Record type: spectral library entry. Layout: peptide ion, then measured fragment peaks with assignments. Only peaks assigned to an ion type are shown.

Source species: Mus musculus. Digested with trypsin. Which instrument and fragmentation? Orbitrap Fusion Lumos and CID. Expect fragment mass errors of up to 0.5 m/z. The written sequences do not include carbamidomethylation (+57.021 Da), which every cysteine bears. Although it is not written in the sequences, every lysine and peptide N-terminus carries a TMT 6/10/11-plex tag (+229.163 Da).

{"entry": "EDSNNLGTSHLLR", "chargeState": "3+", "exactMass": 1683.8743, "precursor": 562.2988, "mz_values": [175.10, 288.26, 392.34, 395.33, 401.32, 448.83, 451.83, 474.27, 475.35, 531.03, 538.37, 539.36, 556.50, 625.37, 626.36, 675.40, 676.33, 726.46, 727.50, 756.04, 765.45, 783.50, 784.44, 789.38, 790.33, 896.58, 902.52, 903.43, 959.48], "intensity_values": [3, 8, 18, 28, 7, 11, 13, 20, 4, 12, 18, 4, 13, 24, 6, 24, 7, 16, 6, 14, 31, 100, 31, 69, 28, 6, 10, 3, 4], "ion": ["y1", "y2", "y7++", "b5++", "y3", "y8++", "b6++", "b2", "b2 M+1", "b8++", "y4", "y4 M+1", "parent-H2O+++", "y5", "y5 M+1", "b4", "b4 M+1", "y6", "y6 M+1", "b12++", "y7-H2O", "y7", "y7 M+1", "b5", "b5 M+1", "y8", "b6", "b6 M+1", "b7"]}
Chance of being right: 99%

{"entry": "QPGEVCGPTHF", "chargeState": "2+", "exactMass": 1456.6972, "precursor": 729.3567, "mz_values": [303.14, 330.27, 358.20, 495.21, 512.39, 558.29, 641.46, 642.29, 646.85, 718.32, 720.49, 740.39, 817.38, 900.46, 957.51, 1100.42, 1101.46, 1155.63], "intensity_values": [16, 25, 48, 20, 11, 13, 40, 16, 75, 50, 98, 29, 41, 24, 50, 95, 13, 100], "ion": ["y2", "a1", "b1", "b3-NH3", "b3", "y5", "b4", "b4 M+1", "b10++", "y6", "parent-H2O++", "b5", "y7", "b6", "b7", "y10", "y10 M+1", "b9"]}
Chance of being right: 99%

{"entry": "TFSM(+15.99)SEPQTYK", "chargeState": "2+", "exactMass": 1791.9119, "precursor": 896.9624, "mz_values": [376.22, 539.34, 888.02, 928.47, 1153.58, 1254.61], "intensity_values": [31, 30, 100, 91, 22, 36], "ion": ["y1", "y2", "parent-H2O++", "b6", "b8", "b9"]}
Chance of being right: 99%